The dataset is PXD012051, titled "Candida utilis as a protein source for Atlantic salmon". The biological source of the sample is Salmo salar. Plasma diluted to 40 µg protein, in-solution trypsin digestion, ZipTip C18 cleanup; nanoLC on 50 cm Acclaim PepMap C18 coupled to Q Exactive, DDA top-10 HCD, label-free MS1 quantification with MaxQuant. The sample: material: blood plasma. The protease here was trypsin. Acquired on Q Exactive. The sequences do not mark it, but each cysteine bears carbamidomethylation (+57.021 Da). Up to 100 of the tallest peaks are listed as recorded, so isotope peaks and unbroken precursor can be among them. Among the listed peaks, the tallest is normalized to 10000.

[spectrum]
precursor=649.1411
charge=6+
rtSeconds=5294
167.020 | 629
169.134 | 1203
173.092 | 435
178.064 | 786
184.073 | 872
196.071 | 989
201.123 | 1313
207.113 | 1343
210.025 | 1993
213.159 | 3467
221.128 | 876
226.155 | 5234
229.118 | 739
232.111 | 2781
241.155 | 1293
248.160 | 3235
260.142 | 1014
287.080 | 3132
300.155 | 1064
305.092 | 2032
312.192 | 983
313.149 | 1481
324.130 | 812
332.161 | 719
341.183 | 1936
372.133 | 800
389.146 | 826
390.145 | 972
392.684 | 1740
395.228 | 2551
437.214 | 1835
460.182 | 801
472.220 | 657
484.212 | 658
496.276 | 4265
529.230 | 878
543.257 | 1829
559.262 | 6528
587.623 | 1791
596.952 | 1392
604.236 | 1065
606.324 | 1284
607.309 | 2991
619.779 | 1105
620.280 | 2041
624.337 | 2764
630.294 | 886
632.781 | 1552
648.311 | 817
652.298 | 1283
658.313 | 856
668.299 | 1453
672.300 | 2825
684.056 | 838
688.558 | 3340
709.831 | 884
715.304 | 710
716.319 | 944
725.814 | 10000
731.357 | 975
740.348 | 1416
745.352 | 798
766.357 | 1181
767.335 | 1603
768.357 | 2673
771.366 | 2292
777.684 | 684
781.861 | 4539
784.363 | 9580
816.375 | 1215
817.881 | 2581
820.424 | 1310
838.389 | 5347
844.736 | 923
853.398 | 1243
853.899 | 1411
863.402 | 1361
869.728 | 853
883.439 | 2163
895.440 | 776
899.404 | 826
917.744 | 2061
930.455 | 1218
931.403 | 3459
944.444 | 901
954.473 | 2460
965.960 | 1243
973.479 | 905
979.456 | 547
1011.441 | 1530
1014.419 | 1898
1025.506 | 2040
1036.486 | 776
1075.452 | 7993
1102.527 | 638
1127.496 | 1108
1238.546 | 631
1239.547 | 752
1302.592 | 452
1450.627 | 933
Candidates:
1) GSCVEAM(ox)KPDPKPDGLSEHYDVHADIAAVCQTFTK 70%
2) GSCVEAMKPDPKPDGLSEH(ox)YDVHADIAAVCQTFTK 10%
Measured neutral mass: 3888.803 Da
Fragment annotation for the first candidate: y2 (248.160), b3-H2O (287.080), internal-VEA (300.155), b3 (305.092), internal-HAD (324.130), internal-KPD (341.183), internal-CQT-H2O (372.133), internal-CVE (389.146), internal-CQT (390.145), y6++ (392.684), y3 (395.228), internal-HADI (437.214), internal-CVEA (460.182), y4 (496.276), b15+++ (529.230), b6 (604.236), y5-H2O (606.324), y5-NH3 (607.309), y5 (624.337), y13++ (731.357), y6-H2O (766.357), y6-NH3 (767.335), y6 (784.363), y7 (883.439), y8 (954.473), b27+++ (979.456), y9 (1025.506)